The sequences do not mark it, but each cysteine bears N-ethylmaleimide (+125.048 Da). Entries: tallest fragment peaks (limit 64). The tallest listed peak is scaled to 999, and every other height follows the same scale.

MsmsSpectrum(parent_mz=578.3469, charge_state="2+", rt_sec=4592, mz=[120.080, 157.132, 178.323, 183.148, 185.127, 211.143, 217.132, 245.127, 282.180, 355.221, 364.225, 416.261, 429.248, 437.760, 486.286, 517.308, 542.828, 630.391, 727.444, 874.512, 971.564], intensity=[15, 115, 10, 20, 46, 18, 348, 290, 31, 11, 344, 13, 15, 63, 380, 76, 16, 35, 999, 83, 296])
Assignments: 416.261 y3, 517.308 y4, 630.391 y5, 727.444 y6, 364.225 y6^2, 874.512 y7, 437.760 y7^2, 971.564 y8, 486.286 y8^2, 542.828 y9^2, 185.127 b2, 282.180 b3, 429.248 b4, 355.221 y6-H2O^2, 157.132 a2, 183.148 internal LP-CO, 211.143 internal LP, 217.132 internal PF-CO, 245.127 internal PF, 120.080 imm. F
Top candidate: ALPFPITIQR (confidence 99%)
Modifications: none | Calculated monoisotopic mass: 1154.6812 Da | Mass error: -1.7 ppm | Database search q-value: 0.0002

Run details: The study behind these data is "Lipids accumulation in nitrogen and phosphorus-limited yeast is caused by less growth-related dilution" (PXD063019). The study covers Yarrowia lipolytica and Rhodotorula toruloides. Experimental condition: strain: IFO0880; material: cells; method: label-free data-dependent acquisition, Orbitrap Fusion Lumos. Proteolytic enzyme: trypsin. Precursor fragmentation: HCD.